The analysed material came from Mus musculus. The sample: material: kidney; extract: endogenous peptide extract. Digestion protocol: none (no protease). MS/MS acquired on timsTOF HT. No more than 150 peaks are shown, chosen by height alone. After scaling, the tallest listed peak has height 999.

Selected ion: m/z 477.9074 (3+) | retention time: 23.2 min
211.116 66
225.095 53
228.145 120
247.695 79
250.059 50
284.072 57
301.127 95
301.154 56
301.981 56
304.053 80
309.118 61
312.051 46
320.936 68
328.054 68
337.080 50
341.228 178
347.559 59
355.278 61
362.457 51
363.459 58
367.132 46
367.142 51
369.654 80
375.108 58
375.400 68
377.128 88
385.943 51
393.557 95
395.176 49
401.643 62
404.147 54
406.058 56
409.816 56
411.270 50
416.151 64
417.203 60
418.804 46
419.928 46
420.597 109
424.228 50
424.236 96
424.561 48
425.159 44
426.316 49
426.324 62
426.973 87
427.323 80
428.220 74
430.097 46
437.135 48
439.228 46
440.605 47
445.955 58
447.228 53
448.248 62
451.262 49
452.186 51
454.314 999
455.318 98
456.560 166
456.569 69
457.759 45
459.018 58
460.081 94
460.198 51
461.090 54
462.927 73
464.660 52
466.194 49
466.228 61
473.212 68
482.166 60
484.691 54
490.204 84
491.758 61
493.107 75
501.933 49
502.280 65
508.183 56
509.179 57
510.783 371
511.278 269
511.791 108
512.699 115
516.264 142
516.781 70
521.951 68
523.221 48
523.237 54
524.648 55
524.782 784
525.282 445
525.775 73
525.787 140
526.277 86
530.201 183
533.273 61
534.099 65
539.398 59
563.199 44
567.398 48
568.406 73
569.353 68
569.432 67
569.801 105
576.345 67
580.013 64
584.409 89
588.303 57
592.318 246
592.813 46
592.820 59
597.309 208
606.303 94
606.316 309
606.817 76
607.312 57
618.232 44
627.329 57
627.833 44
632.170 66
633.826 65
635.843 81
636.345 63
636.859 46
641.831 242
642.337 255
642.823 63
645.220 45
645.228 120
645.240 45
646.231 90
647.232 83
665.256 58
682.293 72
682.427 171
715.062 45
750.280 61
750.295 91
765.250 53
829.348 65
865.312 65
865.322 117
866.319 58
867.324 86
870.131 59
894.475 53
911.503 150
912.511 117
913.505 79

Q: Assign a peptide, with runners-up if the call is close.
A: ARILLDNDHYAM, 99%

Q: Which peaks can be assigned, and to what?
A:
m/z 211.116: b(2)-NH3
m/z 228.145: b(2)
m/z 341.228: b(3)
m/z 367.132: y(6)-NH3^2+
m/z 454.314: b(4)
m/z 455.318: b(4) isotope
m/z 482.166: internal-DNDH
m/z 516.264: b(9)-NH3^2+
m/z 524.782: b(9)^2+
m/z 525.282: b(9)^2+ isotope
m/z 525.787: b(9)^2+ 2nd isotope
m/z 530.201: internal-NDHY
m/z 567.398: b(5)
m/z 597.309: b(10)-H2O^2+
m/z 606.316: b(10)^2+
m/z 606.817: b(10)^2+ isotope
m/z 618.232: y(5)-H2O
m/z 641.831: b(11)^2+
m/z 642.337: b(11)^2+ isotope
m/z 682.427: b(6)
m/z 750.280: y(6)
m/z 865.312: y(7)
m/z 866.319: y(7) isotope
m/z 894.475: b(8)-NH3
m/z 911.503: b(8)
m/z 912.511: b(8) isotope